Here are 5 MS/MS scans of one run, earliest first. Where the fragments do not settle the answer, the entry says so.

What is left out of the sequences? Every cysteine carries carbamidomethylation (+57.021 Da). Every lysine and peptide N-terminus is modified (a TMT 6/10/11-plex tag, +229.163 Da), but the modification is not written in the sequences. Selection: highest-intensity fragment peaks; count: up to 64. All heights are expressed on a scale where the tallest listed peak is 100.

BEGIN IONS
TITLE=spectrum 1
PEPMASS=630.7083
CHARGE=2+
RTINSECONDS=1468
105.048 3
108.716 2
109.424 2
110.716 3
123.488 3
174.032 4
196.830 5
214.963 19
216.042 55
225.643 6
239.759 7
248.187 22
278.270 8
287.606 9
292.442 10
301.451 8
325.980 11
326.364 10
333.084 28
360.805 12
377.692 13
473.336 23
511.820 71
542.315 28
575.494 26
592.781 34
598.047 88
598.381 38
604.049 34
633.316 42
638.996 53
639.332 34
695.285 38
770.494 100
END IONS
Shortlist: no peptide assigned

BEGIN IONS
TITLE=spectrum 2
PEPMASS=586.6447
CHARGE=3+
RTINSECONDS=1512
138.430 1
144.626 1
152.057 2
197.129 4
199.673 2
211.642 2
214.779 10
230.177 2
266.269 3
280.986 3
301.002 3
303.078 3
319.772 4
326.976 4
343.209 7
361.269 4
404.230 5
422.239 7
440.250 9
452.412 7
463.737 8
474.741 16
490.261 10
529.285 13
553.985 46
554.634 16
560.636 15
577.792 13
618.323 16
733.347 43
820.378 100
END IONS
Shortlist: no peptide assigned

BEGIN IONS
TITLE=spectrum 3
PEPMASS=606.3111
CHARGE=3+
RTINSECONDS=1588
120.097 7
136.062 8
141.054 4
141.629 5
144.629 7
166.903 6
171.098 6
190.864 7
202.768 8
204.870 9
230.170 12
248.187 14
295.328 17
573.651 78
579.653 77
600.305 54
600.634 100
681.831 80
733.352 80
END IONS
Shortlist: no reliable match

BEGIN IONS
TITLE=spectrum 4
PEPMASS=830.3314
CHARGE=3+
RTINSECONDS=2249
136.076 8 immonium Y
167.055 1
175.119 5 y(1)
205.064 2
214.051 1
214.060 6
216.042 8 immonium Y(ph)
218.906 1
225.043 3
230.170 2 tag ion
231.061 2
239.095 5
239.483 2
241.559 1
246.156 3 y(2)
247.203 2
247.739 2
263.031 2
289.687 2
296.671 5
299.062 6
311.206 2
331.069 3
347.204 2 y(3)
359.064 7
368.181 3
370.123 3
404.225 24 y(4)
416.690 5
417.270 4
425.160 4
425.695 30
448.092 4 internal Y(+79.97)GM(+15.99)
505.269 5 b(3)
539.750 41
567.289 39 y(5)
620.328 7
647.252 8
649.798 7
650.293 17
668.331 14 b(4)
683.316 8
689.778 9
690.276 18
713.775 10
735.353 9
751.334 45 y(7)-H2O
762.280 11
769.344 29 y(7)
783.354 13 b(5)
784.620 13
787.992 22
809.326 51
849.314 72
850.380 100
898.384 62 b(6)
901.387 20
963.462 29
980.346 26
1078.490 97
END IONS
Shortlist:
  SMGYDDLDY(+79.97)GM(+15.99)M(+15.99)SDYGTAR (0.80)
  SMGYDDLDYGM(+15.99)M(+15.99)SDY(+79.97)GTAR (0.05)

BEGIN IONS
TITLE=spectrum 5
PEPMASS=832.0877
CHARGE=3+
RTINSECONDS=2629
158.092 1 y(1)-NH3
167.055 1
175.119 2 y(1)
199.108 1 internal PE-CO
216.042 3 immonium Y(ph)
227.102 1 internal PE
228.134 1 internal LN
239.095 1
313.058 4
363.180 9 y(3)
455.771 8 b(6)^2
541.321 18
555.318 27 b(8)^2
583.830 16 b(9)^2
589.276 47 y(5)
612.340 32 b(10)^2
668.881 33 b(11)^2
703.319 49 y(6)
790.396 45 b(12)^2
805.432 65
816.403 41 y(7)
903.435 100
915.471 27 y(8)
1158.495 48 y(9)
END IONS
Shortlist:
  ERPALNAQGGIY(+79.97)VINPEMGR (0.99)

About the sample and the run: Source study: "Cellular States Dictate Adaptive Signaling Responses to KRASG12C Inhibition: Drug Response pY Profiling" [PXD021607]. The sample comes from Homo sapiens. The study asks how KRAS G12C mutant lung cancer cell lines adapt their signaling after short-term treatment with the covalent KRAS G12C inhibitor ARS-1620. Phosphotyrosine peptides from untreated and treated cell lines were enriched, TMT-multiplexed and profiled to compare signaling between epithelial and mesenchymal subtypes. Sample details: material: KRAS G12C lung cancer cell lines; genotype: KRAS G12C; extract: phosphotyrosine peptide enrichment (anti-pY-1000 and IMAC). Protease for the digest: trypsin. The data come from Q Exactive.